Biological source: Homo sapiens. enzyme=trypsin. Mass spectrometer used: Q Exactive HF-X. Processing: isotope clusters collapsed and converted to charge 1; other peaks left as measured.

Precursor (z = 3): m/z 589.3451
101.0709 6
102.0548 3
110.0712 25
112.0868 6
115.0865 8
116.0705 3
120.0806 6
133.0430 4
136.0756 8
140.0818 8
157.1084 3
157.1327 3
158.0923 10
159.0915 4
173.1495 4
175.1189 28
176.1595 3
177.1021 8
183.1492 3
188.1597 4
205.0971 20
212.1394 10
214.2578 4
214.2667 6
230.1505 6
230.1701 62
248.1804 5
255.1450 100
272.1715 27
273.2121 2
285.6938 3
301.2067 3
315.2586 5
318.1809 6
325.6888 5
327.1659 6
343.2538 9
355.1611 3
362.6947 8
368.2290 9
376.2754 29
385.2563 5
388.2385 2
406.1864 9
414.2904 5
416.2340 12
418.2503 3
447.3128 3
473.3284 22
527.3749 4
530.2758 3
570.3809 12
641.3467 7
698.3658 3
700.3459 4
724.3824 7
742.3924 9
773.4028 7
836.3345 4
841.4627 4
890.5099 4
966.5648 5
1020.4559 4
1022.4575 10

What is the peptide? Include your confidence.
[TMT6plex]-GEPQTVLQNPPK[TMT6plex]
Confidence in the match: confident, 99%

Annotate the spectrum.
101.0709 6 Imm-Q
102.0548 3 Imm-E
110.0712 25 ?
112.0868 6 ?
115.0865 8 ?
116.0705 3 ?
120.0806 6 ?
133.0430 4 ?
136.0756 8 ?
140.0818 8 ?
157.1084 3 ?
157.1327 3 ?
158.0923 10 ?
159.0915 4 ?
173.1495 4 ?
175.1189 28 ?
176.1595 3 ?
177.1021 8 ?
183.1492 3 ?
188.1597 4 ?
205.0971 20 ?
212.1394 10 ?
214.2578 4 ?
214.2667 6 ?
230.1505 6 ?
230.1701 62 tag ion
248.1804 5 ?
255.1450 100 ?
272.1715 27 ?
273.2121 2 ?
285.6938 3 y3++
301.2067 3 ?
315.2586 5 ?
318.1809 6 ?
325.6888 5 ?
327.1659 6 ?
343.2538 9 ?
355.1611 3 ?
362.6947 8 ?
368.2290 9 ?
376.2754 29 y1
385.2563 5 ?
388.2385 2 a2
406.1864 9 ?
414.2904 5 ?
416.2340 12 b2
418.2503 3 ?
447.3128 3 ?
473.3284 22 y2
527.3749 4 ?
530.2758 3 ?
570.3809 12 y3
641.3467 7 b4
698.3658 3 ?
700.3459 4 ?
724.3824 7 b5-H2O
742.3924 9 b5
773.4028 7 ?
836.3345 4 ?
841.4627 4 b6
890.5099 4 ?
966.5648 5 ?
1020.4559 4 ?
1022.4575 10 ?

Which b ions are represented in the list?
b2, b4, b5 and b6.

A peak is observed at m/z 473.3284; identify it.
The m/z 473.3284 peak is y2, meaning the last 2 residues (PK), charge 1+.

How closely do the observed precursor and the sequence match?
The error is -0.3 ppm relative to the theoretical m/z of 589.3453.